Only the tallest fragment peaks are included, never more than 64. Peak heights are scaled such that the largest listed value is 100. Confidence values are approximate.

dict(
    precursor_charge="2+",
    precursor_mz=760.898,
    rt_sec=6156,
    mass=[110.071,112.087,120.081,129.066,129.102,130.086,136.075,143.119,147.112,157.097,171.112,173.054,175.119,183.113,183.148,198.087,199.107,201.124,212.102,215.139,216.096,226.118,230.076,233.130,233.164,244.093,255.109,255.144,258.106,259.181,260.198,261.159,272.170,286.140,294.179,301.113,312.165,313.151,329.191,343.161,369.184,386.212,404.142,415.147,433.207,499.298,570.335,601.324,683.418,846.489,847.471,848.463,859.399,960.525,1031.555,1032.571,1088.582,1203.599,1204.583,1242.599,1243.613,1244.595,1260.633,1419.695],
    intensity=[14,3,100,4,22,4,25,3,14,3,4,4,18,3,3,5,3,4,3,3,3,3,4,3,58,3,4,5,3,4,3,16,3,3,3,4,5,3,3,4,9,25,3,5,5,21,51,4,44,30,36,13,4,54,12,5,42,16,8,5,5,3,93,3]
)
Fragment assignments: y1 175.119 | y2 272.170 | y3 329.191 | y4 386.212 | y5 499.298 | y6 570.335 | y7 683.418 | y8 846.489 | y9 960.525 | y10 1031.555 | y11 1088.582 | y12 1203.599 | y13 1260.633 | b2 261.159 | b4 433.207 | y2-NH3 255.144 | y3-NH3 312.165 | y4-NH3 369.184 | y13-NH3 1243.613 | a2 233.164 | GA internal 129.066 | LG-CO internal 143.119 | LG internal 171.112 | GD internal 173.054 | GGP internal 212.102 | GDG internal 230.076 | DGA internal 244.093 | LGD internal 286.140 | GDGA internal 301.113 | LGDG internal 343.161 | imm(R-NH3) 112.087 | imm(F) 120.081 | imm(Y) 136.075
Ranked matches: {"FLGDGANYIALGGPR": "99%"}
Mods: none
Elemental formula: C69H105N19O20
Backbone bonds with an ion: 13 of 14
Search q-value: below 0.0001
Neutral mass: 1519.781 Da

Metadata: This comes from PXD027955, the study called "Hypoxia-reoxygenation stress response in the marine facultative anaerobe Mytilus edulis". Taxonomy: Mytilus edulis. The sample: material: digestive gland mitochondria; extract: phosphoprotein enrichment; treatment: normoxic control. Enzyme: trypsin. The instrument was Q Exactive.